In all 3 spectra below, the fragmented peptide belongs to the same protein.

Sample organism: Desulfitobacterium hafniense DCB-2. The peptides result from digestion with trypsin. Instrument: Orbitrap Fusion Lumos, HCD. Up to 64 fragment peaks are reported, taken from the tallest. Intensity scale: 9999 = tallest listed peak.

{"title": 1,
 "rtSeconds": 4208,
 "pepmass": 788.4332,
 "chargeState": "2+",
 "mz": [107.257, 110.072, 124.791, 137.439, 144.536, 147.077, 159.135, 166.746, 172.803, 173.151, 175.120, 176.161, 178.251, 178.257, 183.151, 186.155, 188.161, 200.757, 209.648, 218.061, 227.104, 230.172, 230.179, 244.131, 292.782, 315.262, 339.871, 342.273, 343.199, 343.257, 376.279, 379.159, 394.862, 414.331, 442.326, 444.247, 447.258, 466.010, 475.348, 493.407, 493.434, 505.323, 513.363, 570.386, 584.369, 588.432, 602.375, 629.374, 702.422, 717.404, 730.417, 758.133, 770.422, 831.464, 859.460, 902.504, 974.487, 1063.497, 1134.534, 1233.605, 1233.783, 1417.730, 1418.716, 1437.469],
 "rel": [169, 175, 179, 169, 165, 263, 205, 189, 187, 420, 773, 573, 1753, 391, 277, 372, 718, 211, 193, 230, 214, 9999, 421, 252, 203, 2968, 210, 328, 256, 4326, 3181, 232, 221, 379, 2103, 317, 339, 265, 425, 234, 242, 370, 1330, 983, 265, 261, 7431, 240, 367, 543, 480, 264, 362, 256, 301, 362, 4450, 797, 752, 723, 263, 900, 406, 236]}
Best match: [TMT6plex]-IVAGC[Carbamidomethyl]EDPEK[TMT6plex]
P(correct): 99%
Runners-up: -
Peaks accounted for: {"internal GC[Carbamidomethyl]": 218.06, "internal PE": 227.10, "intact tag": 230.17, "a1": 315.26, "b1": 343.26, "y1": 376.28, "a2": 414.33, "b2": 442.33, "y2": 505.32, "b3": 513.36, "b4": 570.39, "y3-H2O": 584.37, "y3": 602.38, "a5": 702.42, "y4": 717.40, "b5": 730.42, "a6": 831.46, "b6": 859.46, "b7": 974.49, "y7": 1063.50, "y8": 1134.53, "y9": 1233.61}

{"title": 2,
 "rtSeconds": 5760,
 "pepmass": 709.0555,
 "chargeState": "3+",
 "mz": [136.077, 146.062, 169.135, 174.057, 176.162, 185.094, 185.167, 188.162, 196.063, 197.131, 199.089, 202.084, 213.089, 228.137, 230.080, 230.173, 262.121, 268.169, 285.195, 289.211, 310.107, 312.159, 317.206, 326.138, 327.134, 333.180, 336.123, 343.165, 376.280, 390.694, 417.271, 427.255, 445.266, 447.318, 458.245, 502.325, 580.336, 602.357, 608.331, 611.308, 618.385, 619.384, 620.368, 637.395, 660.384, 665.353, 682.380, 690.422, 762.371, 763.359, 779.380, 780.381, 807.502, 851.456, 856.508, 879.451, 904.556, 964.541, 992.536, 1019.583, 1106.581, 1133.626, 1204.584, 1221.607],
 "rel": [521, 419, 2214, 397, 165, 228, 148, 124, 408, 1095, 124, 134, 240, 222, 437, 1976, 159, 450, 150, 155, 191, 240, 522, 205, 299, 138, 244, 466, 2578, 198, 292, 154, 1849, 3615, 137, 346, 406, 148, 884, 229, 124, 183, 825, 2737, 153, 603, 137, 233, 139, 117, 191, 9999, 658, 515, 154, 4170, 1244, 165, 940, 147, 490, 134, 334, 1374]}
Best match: [TMT6plex]-SQYGDVINDPVAW[Trp->Kynurenin]AK[TMT6plex]
P(correct): 90%
Runners-up: -
Peaks accounted for: {"immonium Y": 136.08, "internal PV-CO": 169.14, "internal DP-CO": 185.09, "internal PV": 197.13, "internal ND-CO": 202.08, "internal DP": 213.09, "internal IN": 228.14, "internal ND": 230.08, "intact tag": 230.17, "internal AW[Trp->Kynurenin]": 262.12, "internal PVA": 268.17, "a1": 289.21, "internal DPV": 312.16, "b1": 317.21, "internal NDP": 327.13, "internal YGD": 336.12, "internal IND": 343.17, "y1": 376.28, "a2": 417.27, "b2-H2O": 427.26, "b2": 445.27, "y2": 447.32, "internal PVAW[Trp->Kynurenin]": 458.25, "a3": 580.34, "b3": 608.33, "y3-H2O": 619.38, "y3-NH3": 620.37, "y3": 637.40, "b4": 665.35, "y4-H2O": 690.42, "b5-H2O": 762.37, "b5-NH3": 763.36, "b5": 780.38, "y5": 807.50, "a6": 851.46, "b6": 879.45, "y6": 904.56, "a7": 964.54, "b7": 992.54, "y7": 1019.58, "b8": 1106.58, "y8": 1133.63, "b9-NH3": 1204.58, "b9": 1221.61}

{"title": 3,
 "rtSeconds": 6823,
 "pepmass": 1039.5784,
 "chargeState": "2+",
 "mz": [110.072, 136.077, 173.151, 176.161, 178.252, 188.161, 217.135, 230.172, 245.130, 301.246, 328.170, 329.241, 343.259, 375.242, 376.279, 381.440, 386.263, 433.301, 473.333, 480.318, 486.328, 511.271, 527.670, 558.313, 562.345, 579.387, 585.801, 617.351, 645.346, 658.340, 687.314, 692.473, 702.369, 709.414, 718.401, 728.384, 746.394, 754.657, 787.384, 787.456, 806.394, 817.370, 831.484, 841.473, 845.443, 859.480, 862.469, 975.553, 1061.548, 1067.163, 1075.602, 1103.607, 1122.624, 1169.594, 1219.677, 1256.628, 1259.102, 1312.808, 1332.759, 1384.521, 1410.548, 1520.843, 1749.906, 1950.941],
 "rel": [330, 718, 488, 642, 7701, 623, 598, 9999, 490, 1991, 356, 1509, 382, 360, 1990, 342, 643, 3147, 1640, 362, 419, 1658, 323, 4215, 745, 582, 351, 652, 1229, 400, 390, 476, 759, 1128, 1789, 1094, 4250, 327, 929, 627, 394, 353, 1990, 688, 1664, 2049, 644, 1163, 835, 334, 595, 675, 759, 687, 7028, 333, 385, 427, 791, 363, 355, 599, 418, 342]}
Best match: [TMT6plex]-VGGDSTLPFLH[Oxidation]FEGK[TMT6plex]
P(correct): 90%
Runners-up: -
Peaks accounted for: {"immonium H": 110.07, "internal PF-CO": 217.14, "intact tag": 230.17, "internal PF": 245.13, "a1": 301.25, "b1": 329.24, "y1": 376.28, "b2": 386.26, "y2": 433.30, "internal PFLH[Oxidation]": 511.27, "b4": 558.31, "y3": 562.35, "a5": 617.35, "b5": 645.35, "internal PFLH[Oxidation]F": 658.34, "y4": 709.41, "a6": 718.40, "b6-H2O": 728.38, "b6": 746.39, "internal PFLH[Oxidation]FE": 787.38, "a7": 831.48, "b7-H2O": 841.47, "y5-NH3": 845.44, "b7": 859.48, "y5": 862.47, "y6": 975.55, "a9": 1075.60, "b9": 1103.61, "y7": 1122.62, "y8": 1219.68, "y9": 1332.76, "y11": 1520.84, "y14": 1749.91}

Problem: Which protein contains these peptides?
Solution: CO dehydrogenase/acetyl-CoA synthase delta subunit, TIM barrel (Dhaf_2793, B8FX98).

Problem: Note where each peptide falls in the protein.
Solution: VGGDSTLPFLHFEGK (35-49), SQYGDVINDPVAWAK (73-87), IVAGCEDPEK (133-142).

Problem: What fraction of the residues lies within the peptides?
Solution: In residues: 40 of 322, or 12%.